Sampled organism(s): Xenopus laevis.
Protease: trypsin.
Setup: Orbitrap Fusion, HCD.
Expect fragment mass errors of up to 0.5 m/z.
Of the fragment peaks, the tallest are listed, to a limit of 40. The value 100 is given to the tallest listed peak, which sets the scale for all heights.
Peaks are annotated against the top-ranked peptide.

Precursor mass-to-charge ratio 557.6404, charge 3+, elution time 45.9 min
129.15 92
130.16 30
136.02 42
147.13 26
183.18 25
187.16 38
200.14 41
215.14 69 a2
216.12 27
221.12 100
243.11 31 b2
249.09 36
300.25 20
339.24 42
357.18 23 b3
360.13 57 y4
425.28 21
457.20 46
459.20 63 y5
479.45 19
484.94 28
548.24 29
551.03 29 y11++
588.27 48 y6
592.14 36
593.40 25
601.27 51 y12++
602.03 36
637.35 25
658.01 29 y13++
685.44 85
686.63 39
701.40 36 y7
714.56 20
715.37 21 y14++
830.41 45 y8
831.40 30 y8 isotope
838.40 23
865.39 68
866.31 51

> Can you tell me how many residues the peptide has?
The peptide is 16 residues long.

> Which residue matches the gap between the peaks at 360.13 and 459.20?
The gap amounts to 99.07; the matching residue is valine (V) at residue mass 99.07.

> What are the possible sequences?
ELNITAAKEIEVGAGR (prob. 99%)

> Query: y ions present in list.
y4, y5, y6, y7, y8, y11, y12, y13 and y14.

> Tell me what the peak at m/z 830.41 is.
m/z 830.41 represents y8, namely the last 8 residues (EIEVGAGR), charge 1+.

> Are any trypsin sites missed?
Yes, 1: after K8.

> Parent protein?
Small ribosomal subunit protein eS7 (rps7, P02362), residues 42 to 57 (shared; other genes: 2).